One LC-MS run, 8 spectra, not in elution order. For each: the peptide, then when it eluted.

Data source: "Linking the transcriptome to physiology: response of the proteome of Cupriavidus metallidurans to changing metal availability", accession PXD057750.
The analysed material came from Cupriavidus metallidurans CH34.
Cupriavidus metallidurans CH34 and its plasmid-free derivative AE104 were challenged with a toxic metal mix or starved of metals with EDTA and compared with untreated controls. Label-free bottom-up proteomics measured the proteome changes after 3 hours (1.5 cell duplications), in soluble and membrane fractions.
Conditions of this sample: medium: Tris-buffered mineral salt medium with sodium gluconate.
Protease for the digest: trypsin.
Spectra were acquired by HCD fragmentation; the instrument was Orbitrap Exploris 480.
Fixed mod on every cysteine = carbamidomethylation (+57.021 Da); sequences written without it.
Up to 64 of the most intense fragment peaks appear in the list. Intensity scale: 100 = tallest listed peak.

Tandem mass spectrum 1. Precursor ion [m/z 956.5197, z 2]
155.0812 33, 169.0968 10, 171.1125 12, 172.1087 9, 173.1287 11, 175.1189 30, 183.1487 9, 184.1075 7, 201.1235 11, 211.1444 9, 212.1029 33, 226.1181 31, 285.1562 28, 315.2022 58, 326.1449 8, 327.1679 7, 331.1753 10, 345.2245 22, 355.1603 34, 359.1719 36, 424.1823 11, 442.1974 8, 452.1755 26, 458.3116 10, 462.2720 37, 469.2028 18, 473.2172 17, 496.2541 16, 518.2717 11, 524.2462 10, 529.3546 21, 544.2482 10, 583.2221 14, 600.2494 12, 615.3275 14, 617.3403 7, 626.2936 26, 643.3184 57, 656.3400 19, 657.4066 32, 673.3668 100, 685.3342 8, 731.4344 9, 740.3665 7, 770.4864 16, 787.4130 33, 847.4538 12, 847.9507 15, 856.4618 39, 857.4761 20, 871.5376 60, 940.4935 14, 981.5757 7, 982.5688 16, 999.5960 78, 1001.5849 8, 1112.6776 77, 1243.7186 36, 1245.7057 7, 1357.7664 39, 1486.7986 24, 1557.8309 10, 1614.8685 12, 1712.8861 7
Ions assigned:
y1 175.1189
y3 345.2245
y4 458.3116
y6 657.4066
y7 770.4864
y8 871.5376
y9 999.5960
y10 1112.6776
y11 1243.7186
y12 1357.7664
y13 1486.7986
y14 1557.8309
y15 1614.8685
y16++ 856.4618
b2 201.1235
y9-H2O 981.5757
y9-NH3 982.5688
y16-H2O++ 847.4538
y16-NH3++ 847.9507
a2 173.1287
internal PG 155.0812
internal LG 171.1125
internal PGA 226.1181
internal PGAE 355.1603
internal NML 359.1719
internal PGAEN 469.2028
internal PGAENM 600.2494
Candidates, best first: {"LSPGAENMLQTIQALGLR": 0.99}
tR = 144.5 min

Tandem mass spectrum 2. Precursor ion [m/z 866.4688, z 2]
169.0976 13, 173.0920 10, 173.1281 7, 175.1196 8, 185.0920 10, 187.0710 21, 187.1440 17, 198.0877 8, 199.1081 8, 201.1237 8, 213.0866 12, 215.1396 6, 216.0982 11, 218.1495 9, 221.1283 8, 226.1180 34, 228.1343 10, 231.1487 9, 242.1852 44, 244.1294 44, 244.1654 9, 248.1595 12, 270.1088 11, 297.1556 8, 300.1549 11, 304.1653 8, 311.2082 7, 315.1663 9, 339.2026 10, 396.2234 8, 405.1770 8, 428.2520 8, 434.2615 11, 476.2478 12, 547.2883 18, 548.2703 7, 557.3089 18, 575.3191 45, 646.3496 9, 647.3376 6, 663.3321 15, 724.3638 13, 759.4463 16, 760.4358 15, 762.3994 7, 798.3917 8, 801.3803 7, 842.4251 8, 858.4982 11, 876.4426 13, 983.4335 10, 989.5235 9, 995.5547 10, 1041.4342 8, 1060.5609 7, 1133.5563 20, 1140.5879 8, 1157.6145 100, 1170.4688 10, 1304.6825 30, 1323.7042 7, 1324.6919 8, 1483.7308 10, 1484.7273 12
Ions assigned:
y2 248.1595
y4 434.2615
y6 663.3321
y7 762.3994
y8 876.4426
y9 989.5235
y10 1060.5609
y11 1157.6145
y12 1304.6825
b2 187.0710
b3 300.1549
b4 428.2520
b5 575.3191
y11-NH3 1140.5879
b5-H2O 557.3089
internal PAIN 396.2234
Candidates, best first: {"GELKFPAINVNDSVTK": 0.99}
Likely also present: AATLNTVTAAAQCGGDVHVLVAGSNAK (3+, m/z 866.11): y2 218.1495, b3 244.1294, y5 476.2478, y7 646.3496, y9 858.4982, y14 1323.7042, y15 1483.7308
tR = 85.6 min

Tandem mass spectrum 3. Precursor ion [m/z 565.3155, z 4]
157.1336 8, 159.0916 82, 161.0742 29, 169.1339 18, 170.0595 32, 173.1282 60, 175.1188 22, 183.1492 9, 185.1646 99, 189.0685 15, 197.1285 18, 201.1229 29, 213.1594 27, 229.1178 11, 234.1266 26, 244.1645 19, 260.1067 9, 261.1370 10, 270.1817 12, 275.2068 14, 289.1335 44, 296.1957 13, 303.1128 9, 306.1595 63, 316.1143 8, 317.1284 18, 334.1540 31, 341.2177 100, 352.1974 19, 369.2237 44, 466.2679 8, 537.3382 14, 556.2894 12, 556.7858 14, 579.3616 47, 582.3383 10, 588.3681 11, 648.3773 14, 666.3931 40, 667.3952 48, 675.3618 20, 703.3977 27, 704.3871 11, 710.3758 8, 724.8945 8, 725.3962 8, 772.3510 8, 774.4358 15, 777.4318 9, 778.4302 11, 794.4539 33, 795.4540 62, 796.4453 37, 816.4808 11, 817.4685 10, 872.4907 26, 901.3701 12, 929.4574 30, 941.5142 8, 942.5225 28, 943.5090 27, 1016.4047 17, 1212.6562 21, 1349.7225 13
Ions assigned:
y2 275.2068
y5 588.3681
y6 703.3977
y6++ 352.1974
y7 816.4808
y12 1212.6562
y13 1349.7225
y13++ 675.3618
y14++ 724.8945
y15++ 774.4358
y17++ 872.4907
b2 213.1594
b3 270.1817
b16++ 778.4302
a2 185.1646
internal PVV 296.1957
internal GMN 303.1128
internal DEA 316.1143
y14++ isotope 725.3962
Candidates, best first: {"LVGMNPVVVHGGGPQIDEALKK": 0.99}
Likely also present: WFQSPIPPR (2+, m/z 564.30): y1 175.1188, b2 334.1540, y3 369.2237, y5 579.3616, y6 666.3931, y7 794.4539, y8 941.5142
tR = 80.9 min

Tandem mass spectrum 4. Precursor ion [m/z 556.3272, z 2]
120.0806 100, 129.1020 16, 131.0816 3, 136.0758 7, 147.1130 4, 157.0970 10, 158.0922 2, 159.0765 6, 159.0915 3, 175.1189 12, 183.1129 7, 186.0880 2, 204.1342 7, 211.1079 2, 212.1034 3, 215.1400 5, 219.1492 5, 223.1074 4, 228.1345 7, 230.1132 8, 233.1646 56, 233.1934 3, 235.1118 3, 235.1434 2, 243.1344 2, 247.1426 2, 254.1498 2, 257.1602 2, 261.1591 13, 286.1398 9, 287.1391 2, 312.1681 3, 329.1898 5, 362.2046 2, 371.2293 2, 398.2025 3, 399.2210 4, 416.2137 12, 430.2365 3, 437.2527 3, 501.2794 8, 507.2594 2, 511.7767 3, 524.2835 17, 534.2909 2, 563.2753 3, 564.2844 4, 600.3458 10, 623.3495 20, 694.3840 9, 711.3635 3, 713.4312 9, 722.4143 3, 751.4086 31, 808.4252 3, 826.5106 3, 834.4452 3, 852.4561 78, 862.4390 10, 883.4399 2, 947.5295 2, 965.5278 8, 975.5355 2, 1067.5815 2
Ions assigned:
y1 175.1189
y3 329.1898
y4 430.2365
y5 501.2794
y6 600.3458
y7 713.4312
y8 826.5106
b2 157.0970
b3 286.1398
b4 399.2210
y1-NH3 158.0922
y3-NH3 312.1681
a2 129.1020
a4 371.2293
Candidates, best first: {"GVEILVATPGR": 0.99}
Likely also present: FLTGAVSYVR (2+, m/z 556.81): b2 261.1591, b3 362.2046, y3 437.2527, y4 524.2835, y5 623.3495, y6 694.3840, y7 751.4086, y8 852.4561
tR = 72.2 min

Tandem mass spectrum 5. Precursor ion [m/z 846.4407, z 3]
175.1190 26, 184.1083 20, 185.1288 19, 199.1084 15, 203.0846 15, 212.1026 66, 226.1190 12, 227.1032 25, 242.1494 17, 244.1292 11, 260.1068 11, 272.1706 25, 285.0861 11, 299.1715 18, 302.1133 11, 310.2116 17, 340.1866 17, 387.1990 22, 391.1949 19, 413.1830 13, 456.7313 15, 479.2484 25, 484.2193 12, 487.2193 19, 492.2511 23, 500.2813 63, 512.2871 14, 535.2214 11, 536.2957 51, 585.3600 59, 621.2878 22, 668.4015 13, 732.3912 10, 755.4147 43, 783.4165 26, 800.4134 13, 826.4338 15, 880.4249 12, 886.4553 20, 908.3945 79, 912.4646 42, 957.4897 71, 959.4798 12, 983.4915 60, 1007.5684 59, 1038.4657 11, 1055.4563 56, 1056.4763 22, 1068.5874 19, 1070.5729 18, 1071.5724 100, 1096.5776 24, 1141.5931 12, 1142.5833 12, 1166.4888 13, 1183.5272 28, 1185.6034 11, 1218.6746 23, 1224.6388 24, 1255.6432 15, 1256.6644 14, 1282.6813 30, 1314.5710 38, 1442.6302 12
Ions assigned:
y5 585.3600
y6 732.3912
y9 1071.5724
y9++ 536.2957
y10 1185.6034
y11 1282.6813
y15++ 826.4338
b2 203.0846
b7 755.4147
b8 886.4553
b9 957.4897
b9++ 479.2484
b10 1070.5729
b11 1141.5931
b12 1255.6432
y6-CH4SO 668.4015
y11-CH4SO 1218.6746
internal LAN 299.1715
internal PLV 310.2116
internal PEI 340.1866
internal PEIM[+15.9949] 487.2193
internal PLVMA 512.2871
Candidates, best first: {"MADKPLVMALANPNPEIM[+15.9949]PELVK": 0.99}
tR = 117.2 min

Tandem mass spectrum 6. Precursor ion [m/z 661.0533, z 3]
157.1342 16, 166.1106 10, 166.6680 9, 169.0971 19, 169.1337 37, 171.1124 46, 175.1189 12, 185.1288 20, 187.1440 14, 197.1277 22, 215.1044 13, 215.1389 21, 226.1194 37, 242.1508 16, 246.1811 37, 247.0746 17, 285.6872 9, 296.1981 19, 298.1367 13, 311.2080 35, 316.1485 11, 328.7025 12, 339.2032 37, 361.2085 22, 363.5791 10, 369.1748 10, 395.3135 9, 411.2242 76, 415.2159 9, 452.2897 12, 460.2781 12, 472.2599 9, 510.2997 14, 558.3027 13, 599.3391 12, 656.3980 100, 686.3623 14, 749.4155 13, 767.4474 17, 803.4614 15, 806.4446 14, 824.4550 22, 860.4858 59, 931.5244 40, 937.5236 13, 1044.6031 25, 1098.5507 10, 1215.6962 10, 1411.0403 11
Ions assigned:
y2 246.1811
y3 361.2085
y4 460.2781
y6 656.3980
y6++ 328.7025
y7 803.4614
y8 860.4858
y9 931.5244
y10 1044.6031
b2 171.1124
b6 599.3391
b9 824.4550
b8-H2O 749.4155
b9-H2O 806.4446
internal LA-CO 157.1342
internal PA 169.0971
internal PV-CO 169.1337
internal LA 185.1288
internal TL-CO 187.1440
internal PV 197.1277
internal VD 215.1044
internal TL 215.1389
internal PAG 226.1194
internal AGI 242.1508
internal PVV 296.1981
internal VDT 316.1485
internal LPAG 339.2032
internal PVVD 411.2242
internal PAGIL 452.2897
Candidates, best first: {"GIVDTLPAGILAGFPVVDVK": 0.99}
tR = 160.1 min

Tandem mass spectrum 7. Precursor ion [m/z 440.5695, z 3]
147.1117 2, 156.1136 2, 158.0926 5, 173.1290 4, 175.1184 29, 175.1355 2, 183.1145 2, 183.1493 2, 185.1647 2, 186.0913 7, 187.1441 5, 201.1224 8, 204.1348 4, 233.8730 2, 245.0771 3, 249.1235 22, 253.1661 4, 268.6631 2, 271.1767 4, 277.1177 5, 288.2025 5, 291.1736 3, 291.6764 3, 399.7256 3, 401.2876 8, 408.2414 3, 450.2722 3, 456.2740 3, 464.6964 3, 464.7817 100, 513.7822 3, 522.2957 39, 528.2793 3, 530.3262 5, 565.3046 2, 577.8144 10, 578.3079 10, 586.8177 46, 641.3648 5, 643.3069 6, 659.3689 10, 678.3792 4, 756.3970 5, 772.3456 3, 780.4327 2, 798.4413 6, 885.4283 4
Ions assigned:
y1 175.1184
y2 288.2025
y3 401.2876
y4 530.3262
y5 659.3689
y6++ 408.2414
y7++ 464.7817
y8++ 522.2957
y9++ 586.8177
b2 277.1177
y1-NH3 158.0926
y2-NH3 271.1767
y5-H2O 641.3648
y6-NH3 798.4413
y6-NH3++ 399.7256
y7-NH3++ 456.2740
y8-NH3++ 513.7822
y9-H2O++ 577.8144
y9-NH3++ 578.3079
a2 249.1235
internal ED 245.0771
internal LREE 528.2793
Candidates, best first: {"FEDLREEILR": 0.99}
tR = 74.2 min

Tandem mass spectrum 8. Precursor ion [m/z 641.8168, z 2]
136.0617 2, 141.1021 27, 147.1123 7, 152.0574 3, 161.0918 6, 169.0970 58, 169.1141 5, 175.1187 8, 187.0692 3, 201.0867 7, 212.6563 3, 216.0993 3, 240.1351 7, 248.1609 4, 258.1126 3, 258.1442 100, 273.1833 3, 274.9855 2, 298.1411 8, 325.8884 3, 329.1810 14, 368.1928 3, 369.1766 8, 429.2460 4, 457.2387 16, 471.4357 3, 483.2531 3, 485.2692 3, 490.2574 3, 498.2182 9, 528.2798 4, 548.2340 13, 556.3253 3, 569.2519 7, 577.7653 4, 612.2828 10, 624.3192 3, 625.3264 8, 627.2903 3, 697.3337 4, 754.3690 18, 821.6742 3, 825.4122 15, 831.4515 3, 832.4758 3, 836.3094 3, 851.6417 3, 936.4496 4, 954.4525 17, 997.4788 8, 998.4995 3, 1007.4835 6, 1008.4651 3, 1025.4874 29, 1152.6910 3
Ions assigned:
y2 161.0918
y3 258.1442
b3 329.1810
b5 457.2387
b7 625.3264
b8 754.3690
b9 825.4122
b10 954.4525
b11 1025.4874
y3-H2O 240.1351
b4-H2O 368.1928
b4-NH3 369.1766
b10-H2O 936.4496
b11-H2O 1007.4835
b11-NH3 1008.4651
a5 429.2460
internal AP-CO 141.1021
internal AP 169.0970
internal EG 187.0692
internal AE 201.0867
internal PAE 298.1411
internal PAEAE 498.2182
internal PAEAEA 569.2519
Candidates, best first: {"KAEGAPAEAEAPAA": 0.99}
tR = 29.6 min